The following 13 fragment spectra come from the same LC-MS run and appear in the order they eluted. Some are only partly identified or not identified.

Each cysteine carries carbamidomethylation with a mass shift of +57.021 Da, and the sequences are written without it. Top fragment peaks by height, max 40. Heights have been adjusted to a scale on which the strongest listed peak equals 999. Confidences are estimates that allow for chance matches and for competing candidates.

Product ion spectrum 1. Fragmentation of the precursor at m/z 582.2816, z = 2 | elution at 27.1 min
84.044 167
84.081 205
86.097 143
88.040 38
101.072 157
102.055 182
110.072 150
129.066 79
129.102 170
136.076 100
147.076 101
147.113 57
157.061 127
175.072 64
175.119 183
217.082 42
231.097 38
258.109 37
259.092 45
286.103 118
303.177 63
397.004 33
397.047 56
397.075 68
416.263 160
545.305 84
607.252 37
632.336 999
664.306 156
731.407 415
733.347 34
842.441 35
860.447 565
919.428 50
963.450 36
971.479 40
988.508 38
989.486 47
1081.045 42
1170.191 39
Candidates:
1. SSQ[Deamidated]EVSELQR - 0.99
Mods: deamidation on Q3
Intensity explained: 73%
Annotated peaks:
| m/z | ion |
|---|---|
| 632.336 | y(5) |
| 860.447 | y(7) |
| 731.407 | y(6) |
| 175.119 | y(1) |
| 102.055 | imm(E) |
| 84.044 | imm(E-H2O) |
| 416.263 | y(3) |
| 101.072 | imm(Q) |
| 86.097 | imm(L/I) |
| 157.061 | b(2)-H2O |
| 286.103 | b(3)-H2O |
| 147.076 | a(2) |
| 545.305 | y(4) |
| 175.072 | b(2) |
| 303.177 | y(2) |
| 989.486 | y(8) |
| 259.092 | internal Q[Deamidated]E |
| 217.082 | internal SQ[Deamidated] |
| 971.479 | y(8)-H2O |
| 231.097 | internal Q[Deamidated]E-CO |
| 842.441 | y(7)-H2O |

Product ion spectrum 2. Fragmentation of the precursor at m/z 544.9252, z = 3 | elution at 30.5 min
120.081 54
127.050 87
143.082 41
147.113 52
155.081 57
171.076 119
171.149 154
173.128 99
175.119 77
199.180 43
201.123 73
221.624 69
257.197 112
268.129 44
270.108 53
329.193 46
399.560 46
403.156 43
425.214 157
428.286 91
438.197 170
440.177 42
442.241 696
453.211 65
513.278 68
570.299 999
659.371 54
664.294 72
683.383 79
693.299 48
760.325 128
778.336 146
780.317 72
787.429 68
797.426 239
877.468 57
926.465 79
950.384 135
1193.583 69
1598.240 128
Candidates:
1. GDP[Oxidation]GPP[Oxidation]GPEGGIGAP[Oxidation]GPR - 0.50
2. GDPGP[Oxidation]P[Oxidation]GPEGGIGAP[Oxidation]GPR - 0.15
Same sequence; the site is what is uncertain.
Annotated peaks (best match):
| m/z | ion |
|---|---|
| 570.299 | y(6) |
| 442.241 | y(4) |
| 797.426 | y(9) |
| 438.197 | internal P[Oxidation]GPP[Oxidation]G |
| 425.214 | y(4)-NH3 |
| 950.384 | b(11) |
| 171.076 | internal P[Oxidation]G |
| 683.383 | y(7) |
| 926.465 | y(10) |
| 175.119 | y(1) |
| 1193.583 | y(13) |
| 221.624 | y(4)(2+) |
| 513.278 | y(5) |
| 155.081 | internal GP |
| 329.193 | y(3) |
| 268.129 | internal P[Oxidation]GP |
| 440.177 | b(5) |
| 143.082 | internal P[Oxidation]G-CO |

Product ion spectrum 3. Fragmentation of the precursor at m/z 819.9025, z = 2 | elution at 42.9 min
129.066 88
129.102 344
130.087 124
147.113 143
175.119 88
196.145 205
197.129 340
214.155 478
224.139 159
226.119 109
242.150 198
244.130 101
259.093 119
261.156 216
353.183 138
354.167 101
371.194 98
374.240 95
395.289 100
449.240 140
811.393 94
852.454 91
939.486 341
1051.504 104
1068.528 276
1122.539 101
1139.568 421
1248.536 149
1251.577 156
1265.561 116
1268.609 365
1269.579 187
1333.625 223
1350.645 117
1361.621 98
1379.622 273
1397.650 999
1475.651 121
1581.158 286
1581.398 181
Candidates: no peptide assigned

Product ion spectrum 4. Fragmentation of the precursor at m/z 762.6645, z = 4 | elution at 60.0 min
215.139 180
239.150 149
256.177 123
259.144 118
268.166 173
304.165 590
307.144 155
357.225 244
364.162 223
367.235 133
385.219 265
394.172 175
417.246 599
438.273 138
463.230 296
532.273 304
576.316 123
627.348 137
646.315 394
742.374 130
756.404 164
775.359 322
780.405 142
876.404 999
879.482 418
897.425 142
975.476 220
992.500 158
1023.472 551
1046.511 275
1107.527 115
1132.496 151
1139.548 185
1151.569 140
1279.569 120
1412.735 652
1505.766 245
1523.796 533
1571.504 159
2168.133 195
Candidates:
1. FGVLPEHVPTVGCLKPGIVAVTENDGNVK via the M+1 peak - 0.90
Mods: only the fixed ones
Intensity explained: 64%
Annotated peaks:
| m/z | ion |
|---|---|
| 876.404 | y(8) |
| 1412.735 | y(14) |
| 417.246 | b(4) |
| 304.165 | b(3) |
| 1523.796 | y(15)-NH3 |
| 879.482 | b(8) |
| 646.315 | y(6) |
| 775.359 | y(7) |
| 532.273 | y(5) |
| 463.230 | internal PEHV |
| 1046.511 | y(10) |
| 364.162 | internal PEH |
| 975.476 | y(9) |
| 2168.133 | y(21) |
| 268.166 | internal PGI |
| 756.404 | y(22)(3+) |
| 780.405 | b(7) |
| 438.273 | internal PGIVA |
| 367.235 | internal GVLP |

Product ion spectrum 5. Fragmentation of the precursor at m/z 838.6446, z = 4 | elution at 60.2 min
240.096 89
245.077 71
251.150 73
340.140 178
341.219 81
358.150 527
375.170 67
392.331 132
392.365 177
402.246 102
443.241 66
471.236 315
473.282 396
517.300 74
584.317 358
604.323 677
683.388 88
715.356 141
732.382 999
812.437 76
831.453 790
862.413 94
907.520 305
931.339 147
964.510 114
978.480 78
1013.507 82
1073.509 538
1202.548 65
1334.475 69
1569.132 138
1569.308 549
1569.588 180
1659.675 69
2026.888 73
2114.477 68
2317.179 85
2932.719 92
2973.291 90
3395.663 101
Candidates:
1. GYHLIVENSPGHYGALYDEEQM[Oxidation]VQMAVQR via the M+1 peak - 0.50
2. GYHLIVENSP[Oxidation]GHYGALYDEEQMVQMAVQR via the M+1 peak - 0.40
Same sequence; the site is what is uncertain.
Annotated peaks (best match):
| m/z | ion |
|---|---|
| 732.382 | y(6) |
| 831.453 | y(7) |
| 604.323 | y(5) |
| 358.150 | b(3) |
| 473.282 | y(4) |
| 584.317 | b(5) |
| 471.236 | b(4) |
| 340.140 | b(3)-H2O |
| 715.356 | y(6)-NH3 |
| 402.246 | y(3) |
| 683.388 | b(6) |
| 1013.507 | b(9) |
| 978.480 | y(8) |
| 812.437 | b(7) |
| 251.150 | internal HL |
| 245.077 | internal DE |
| 375.170 | internal QM[Oxidation]V |
| 443.241 | a(4) |

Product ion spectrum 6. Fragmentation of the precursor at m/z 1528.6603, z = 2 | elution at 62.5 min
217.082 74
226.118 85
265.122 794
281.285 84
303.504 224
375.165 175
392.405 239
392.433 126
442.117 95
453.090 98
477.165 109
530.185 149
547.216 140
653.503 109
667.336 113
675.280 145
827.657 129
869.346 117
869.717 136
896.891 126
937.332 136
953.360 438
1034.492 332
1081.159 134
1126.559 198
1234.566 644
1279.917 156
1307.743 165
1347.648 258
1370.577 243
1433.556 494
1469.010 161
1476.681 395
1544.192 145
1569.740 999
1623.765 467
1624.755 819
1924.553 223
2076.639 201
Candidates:
1. KASFSQGDNVAELEFPYNGDQYDSEVM[Oxidation] - 0.60
Annotated peaks:
| m/z | ion |
|---|---|
| 1624.755 | b(15) M+1 |
| 265.122 | y(2) |
| 1234.566 | b(12) |
| 1433.556 | y(12) |
| 1623.765 | b(15) |
| 1476.681 | b(14) |
| 1034.492 | b(10) |
| 1347.648 | b(13) |
| 375.165 | internal PYN |
| 547.216 | internal PYNGD |
| 869.346 | y(7)-H2O |

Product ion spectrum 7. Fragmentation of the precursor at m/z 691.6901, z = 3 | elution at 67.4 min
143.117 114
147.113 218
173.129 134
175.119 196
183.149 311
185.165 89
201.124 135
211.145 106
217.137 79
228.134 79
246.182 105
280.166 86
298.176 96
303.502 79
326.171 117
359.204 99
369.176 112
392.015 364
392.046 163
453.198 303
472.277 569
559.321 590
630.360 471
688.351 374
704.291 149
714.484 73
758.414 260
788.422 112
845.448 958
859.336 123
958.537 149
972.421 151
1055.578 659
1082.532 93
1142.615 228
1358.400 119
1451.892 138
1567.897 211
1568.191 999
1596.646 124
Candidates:
1. INDTMEILSPLSQASLSPR via the M+1 peak - 0.80
2. IN[Deamidated]DTMEILSPLSQASLSPR - 0.05
Deamidation and a 13C precursor both add about 1 Da.
Annotated peaks (best match):
| m/z | ion |
|---|---|
| 845.448 | y(8) |
| 1055.578 | y(10) |
| 559.321 | y(5) |
| 630.360 | y(6) |
| 183.149 | internal PL-CO |
| 758.414 | y(7) |
| 1142.615 | y(11) |
| 175.119 | y(1) |
| 704.291 | b(6) |
| 958.537 | y(9) |
| 201.124 | internal LS |
| 173.129 | internal LS-CO |
| 211.145 | internal PL |
| 359.204 | y(3) |
| 298.176 | internal LSP |
| 280.166 | y(5)(2+) |
| 228.134 | b(2) |

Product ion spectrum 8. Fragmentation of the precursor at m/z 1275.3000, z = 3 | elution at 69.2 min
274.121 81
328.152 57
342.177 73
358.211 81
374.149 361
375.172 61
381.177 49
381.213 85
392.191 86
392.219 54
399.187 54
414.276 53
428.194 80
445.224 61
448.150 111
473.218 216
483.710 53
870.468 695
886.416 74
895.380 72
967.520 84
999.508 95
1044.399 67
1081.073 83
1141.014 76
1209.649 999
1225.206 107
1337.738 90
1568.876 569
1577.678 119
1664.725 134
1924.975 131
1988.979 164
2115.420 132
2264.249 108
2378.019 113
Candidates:
1. MNQVVDQATPFIVGSFTPDM[Oxidation]GAYKPIEPEIVQER via the M+1 peak - 0.40
2. MNQVVDQATP[Oxidation]FIVGSFTPDMGAYKPIEPEIVQER via the M+1 peak - 0.10
3. MNQVVDQATPFIVGSFTP[Oxidation]DMGAYKPIEPEIVQER via the M+1 peak - 0.10
Same sequence; the site is what is uncertain.
Annotated peaks (best match):
| m/z | ion |
|---|---|
| 1209.649 | y(10) |
| 870.468 | y(7) |
| 374.149 | b(3) |
| 473.218 | b(4) |
| 999.508 | y(8) |
| 1337.738 | y(11) |
| 358.211 | internal PFI |
| 886.416 | b(8) |
| 342.177 | internal NQV |
| 445.224 | a(4) |

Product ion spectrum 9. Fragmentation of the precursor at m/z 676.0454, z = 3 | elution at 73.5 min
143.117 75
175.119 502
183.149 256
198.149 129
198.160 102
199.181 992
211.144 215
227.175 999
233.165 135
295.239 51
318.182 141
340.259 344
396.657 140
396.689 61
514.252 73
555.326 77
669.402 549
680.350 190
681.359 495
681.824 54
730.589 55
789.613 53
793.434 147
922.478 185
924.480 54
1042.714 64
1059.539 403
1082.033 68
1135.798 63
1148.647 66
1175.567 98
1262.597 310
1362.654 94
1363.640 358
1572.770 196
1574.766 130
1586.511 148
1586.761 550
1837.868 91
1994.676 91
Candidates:
1. LLIIPLTSDHEIWFATR via the M+1 peak - 0.99
Mods: none
Intensity explained: 57%
Annotated peaks:
| m/z | ion |
|---|---|
| 227.175 | b(2) |
| 199.181 | a(2) |
| 175.119 | y(1) |
| 681.359 | y(5) M+1 |
| 1059.539 | y(8) |
| 340.259 | b(3) |
| 183.149 | internal IP-CO |
| 211.144 | internal IP |
| 1572.770 | y(13) |
| 680.350 | y(5) |
| 922.478 | y(7) |
| 793.434 | y(6) |
| 514.252 | internal PLTSD |
| 681.824 | y(11)(2+) |

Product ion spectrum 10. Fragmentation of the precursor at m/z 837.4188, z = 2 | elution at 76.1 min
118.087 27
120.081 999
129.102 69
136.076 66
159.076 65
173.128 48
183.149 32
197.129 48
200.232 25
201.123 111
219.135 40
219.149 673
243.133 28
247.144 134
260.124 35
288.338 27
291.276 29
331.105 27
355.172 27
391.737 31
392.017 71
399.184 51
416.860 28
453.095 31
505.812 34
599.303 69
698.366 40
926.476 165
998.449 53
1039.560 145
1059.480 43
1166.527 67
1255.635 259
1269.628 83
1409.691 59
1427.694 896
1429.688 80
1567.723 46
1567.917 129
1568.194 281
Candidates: no confident match

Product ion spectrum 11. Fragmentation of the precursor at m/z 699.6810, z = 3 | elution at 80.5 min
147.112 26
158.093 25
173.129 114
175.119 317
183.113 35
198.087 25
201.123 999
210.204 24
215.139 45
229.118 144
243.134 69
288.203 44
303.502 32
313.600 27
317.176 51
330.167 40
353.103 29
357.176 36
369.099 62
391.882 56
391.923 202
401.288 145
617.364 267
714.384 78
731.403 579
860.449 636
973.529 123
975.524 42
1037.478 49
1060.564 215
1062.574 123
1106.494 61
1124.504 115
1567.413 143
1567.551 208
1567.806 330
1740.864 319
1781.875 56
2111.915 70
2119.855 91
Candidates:
1. DLQSEIESLSLENSELIR, carrying a sodium ion in place of a proton (+21.982 Da) at an undetermined site - 0.90
Annotated peaks:
| m/z | ion |
|---|---|
| 201.123 | a(2) |
| 860.449 | y(7) |
| 731.403 | y(6) |
| 1740.864 | y(15) |
| 175.119 | y(1) |
| 617.364 | y(5) |
| 1060.564 | y(9) |
| 401.288 | y(3) |
| 229.118 | b(2) |
| 973.529 | y(8) |
| 1124.504 | b(10) |
| 714.384 | y(6)-NH3 |
| 243.134 | internal IE |
| 1106.494 | b(10)-H2O |
| 1037.478 | b(9) |
| 215.139 | internal IE-CO |
| 288.203 | y(2) |
| 330.167 | internal IES |
| 357.176 | b(3) |
| 158.093 | y(1)-NH3 |

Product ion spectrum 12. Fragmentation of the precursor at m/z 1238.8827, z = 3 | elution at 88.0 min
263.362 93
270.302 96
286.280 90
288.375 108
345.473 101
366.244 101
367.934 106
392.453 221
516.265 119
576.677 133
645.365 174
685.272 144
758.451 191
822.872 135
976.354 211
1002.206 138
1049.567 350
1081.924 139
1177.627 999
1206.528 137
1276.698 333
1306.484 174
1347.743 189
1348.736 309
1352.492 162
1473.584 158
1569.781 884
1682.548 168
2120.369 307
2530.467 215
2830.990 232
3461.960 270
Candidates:
1. AEEWCNWPDEPFEDMESTLAVQQYIQQTIR via the M+1 peak - 0.45
2. AEEWCN[Deamidated]WPDEPFEDMESTLAVQQYIQQTIR - 0.15
Deamidation and a 13C precursor both add about 1 Da.
Annotated peaks (best match):
| m/z | ion |
|---|---|
| 1177.627 | y(9) |
| 1049.567 | y(8) |
| 1276.698 | y(10) |
| 1348.736 | y(11) M+1 |
| 976.354 | b(7) |
| 758.451 | y(6) |
| 1347.743 | y(11) |
| 645.365 | y(5) |

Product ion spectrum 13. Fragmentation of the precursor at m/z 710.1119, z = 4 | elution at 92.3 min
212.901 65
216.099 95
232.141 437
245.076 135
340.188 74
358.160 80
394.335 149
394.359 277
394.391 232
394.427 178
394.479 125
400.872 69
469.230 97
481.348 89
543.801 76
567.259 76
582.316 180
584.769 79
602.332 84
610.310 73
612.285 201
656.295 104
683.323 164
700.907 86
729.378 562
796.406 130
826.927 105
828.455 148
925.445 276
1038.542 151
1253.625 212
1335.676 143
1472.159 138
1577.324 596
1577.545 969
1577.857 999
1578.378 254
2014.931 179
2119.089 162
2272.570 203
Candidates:
1. PIEELFVQSIDELASQIELAHQN[Deamidated]GR - 0.98
Mods: deamidation on N23
Intensity explained: 32%
Annotated peaks:
| m/z | ion |
|---|---|
| 729.378 | b(6) |
| 232.141 | y(2) |
| 925.445 | y(8) |
| 1253.625 | y(11) |
| 612.285 | y(5) |
| 582.316 | b(5) |
| 683.323 | y(6) |
| 1038.542 | y(9) |
| 828.455 | b(7) |
| 796.406 | y(7) |
| 469.230 | b(4) |
| 358.160 | internal IDE |
| 340.188 | b(3) |

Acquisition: The sample was obtained from Schistosoma mansoni. Recorded for this sample: material: esophageal fragment; time: adult, 45 days after mouse infection. The proteins were cleaved with trypsin.